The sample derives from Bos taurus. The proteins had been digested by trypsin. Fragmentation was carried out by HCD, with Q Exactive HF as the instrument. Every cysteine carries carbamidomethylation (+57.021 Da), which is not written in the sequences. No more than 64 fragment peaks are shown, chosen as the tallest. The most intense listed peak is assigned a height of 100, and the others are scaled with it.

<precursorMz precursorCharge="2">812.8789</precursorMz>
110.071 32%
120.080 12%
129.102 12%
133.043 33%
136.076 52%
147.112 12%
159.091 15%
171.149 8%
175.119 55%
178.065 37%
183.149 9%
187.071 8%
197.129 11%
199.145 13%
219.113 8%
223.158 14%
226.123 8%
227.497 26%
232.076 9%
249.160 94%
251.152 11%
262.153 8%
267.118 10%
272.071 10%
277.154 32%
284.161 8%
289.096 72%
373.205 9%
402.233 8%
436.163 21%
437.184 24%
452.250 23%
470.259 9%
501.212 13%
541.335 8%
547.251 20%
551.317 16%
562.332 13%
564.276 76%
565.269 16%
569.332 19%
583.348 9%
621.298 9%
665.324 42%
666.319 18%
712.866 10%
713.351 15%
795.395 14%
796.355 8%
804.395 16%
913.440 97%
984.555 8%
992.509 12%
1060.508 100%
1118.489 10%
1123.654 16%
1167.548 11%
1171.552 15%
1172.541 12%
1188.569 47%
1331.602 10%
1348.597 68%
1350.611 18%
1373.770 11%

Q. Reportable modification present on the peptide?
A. No, there is none to report.

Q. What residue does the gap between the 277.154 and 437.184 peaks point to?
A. The two peaks differ by 160.030; this matches cysteine (C) with carbamidomethylation, residue mass 160.031.

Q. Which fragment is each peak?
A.
  175.119 y1
  564.276 y4
  665.324 y5
  913.440 y7
  1060.508 y8
  1188.569 y9
  1348.597 y10
  277.154 b2
  437.184 b3
  547.251 y4-NH3
  249.160 a2
  289.096 internal-CQ
  436.163 internal-CQF
  120.080 immonium F
  133.043 immonium C(cam)
  136.076 immonium Y

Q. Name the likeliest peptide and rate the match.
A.
#1 YICQFTFTPYER | 0.99

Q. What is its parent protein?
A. UDP-glucuronosyltransferase (UGT1A6, F6RHS8), residues 221 to 232.

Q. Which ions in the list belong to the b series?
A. b2 and b3.

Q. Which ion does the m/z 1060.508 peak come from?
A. The ion observed at m/z 1060.508 is y8. It represents the last 8 residues (FTFTPYER), charge 1+.